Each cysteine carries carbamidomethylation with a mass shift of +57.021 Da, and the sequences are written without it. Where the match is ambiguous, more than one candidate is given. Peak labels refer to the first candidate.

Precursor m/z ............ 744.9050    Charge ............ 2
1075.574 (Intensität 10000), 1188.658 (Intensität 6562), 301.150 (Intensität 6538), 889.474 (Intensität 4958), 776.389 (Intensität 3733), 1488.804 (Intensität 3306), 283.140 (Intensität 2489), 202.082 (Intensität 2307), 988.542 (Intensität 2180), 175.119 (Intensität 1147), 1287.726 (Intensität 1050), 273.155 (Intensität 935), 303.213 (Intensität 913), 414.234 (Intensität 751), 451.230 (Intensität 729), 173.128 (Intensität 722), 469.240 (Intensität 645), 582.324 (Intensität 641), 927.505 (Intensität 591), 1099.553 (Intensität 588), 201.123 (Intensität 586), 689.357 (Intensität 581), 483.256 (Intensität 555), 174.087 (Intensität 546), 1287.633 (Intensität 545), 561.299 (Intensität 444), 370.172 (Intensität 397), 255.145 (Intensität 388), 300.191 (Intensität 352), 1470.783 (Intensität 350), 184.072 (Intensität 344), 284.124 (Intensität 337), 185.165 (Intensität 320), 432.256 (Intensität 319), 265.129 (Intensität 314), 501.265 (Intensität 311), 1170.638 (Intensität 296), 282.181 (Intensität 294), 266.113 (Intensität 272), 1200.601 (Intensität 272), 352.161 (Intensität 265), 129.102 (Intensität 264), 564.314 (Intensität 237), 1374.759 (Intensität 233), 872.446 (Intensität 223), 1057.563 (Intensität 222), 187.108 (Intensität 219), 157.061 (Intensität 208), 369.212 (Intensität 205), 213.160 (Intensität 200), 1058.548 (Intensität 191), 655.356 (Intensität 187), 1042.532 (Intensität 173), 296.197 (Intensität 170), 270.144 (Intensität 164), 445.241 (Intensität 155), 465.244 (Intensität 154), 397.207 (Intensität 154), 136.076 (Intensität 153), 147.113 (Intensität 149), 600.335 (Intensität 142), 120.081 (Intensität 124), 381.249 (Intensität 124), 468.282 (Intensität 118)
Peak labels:
- y1 +R, 175.119
- y2 +K, 303.213
- y3 +E, 432.256
- y4 +E, 561.299
- y5 +Q, 689.357
- y6 +S, 776.389
- y7 +I, 889.474
- y7^2, 445.241
- y8 +V, 988.542
- y9 +S, 1075.574
- y10 +I, 1188.658
- y11 +V, 1287.726
- y12 +S, 1374.759
- b2 +NS, 202.082
- b3 +V, 301.150
- b4 +I, 414.234
- b5 +S, 501.265
- b6 +V, 600.335
- y7-NH3, 872.446
- y9-NH3, 1058.548
- y10-H2O, 1170.638
- b2-H2O, 184.072
- b3-H2O, 283.140
- b3-NH3, 284.124
- b4-NH3, 397.207
- b5-H2O, 483.256
- b6-H2O, 582.324
- a2, 174.087
- a3, 273.155
- p, 1488.804
- int(IS-CO), 173.128
- int(VI-CO), 185.165
- int(SV), 187.108
- int(IS), 201.123
- int(VI), 213.160
- int(SVI-H2O), 282.181
- int(SVI), 300.191
Assignment: NSVISVISQEEKR
Confidence: secure, 99%
Mods: none
Molecular formula: C62H109N19O23
Precursor error: +0.7 ppm
Share of listed intensity explained: 87%
Bond coverage: 12 of 12
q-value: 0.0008

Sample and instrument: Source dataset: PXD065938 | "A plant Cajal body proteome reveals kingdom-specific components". The biological material was derived from Nicotiana benthamiana. Recorded for this sample: material: leaf; extract: streptavidin-enriched biotinylated proteins; treatment: biotin labelling; method: Q Exactive HF, top7; pooled peak list. Digested with trypsin. These are deconvoluted peaks, so an ion of higher charge, the precursor included, can appear at its 1+ m/z.